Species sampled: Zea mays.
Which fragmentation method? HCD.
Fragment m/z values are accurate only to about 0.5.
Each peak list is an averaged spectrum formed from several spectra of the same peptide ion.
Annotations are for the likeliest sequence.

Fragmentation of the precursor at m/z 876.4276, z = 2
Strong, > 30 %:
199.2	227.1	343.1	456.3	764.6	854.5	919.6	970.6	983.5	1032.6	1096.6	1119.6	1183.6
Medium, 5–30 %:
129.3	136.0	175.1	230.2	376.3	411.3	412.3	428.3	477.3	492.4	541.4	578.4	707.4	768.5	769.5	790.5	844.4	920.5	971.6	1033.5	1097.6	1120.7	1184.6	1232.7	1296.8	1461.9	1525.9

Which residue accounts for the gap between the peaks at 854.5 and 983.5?
The gap comes to 129.0. The residue that fits is glutamate (E), residue mass 129.0.

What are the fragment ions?
ion	m/z
y1 +R	175.1
y3 +SN	376.3
y4 +T	477.3
y5 +T	578.4
y6 +E	707.4
y7 +M(+15.99)	854.5
y8 +E	983.5
y8^2+	492.4
y9 +L	1096.6
y10 +S	1183.6
y11 +L	1296.8
y13 +ND	1525.9
b2 +IL	227.1
b4 +ND	456.3
a2	199.2
a4	428.3
a5	541.4
y9 iso1	1097.6
y10 iso1	1184.6

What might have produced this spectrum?
ILNDLSLEM(+15.99)ETTSNR, probability 0.99

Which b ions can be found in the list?
b2 and b4.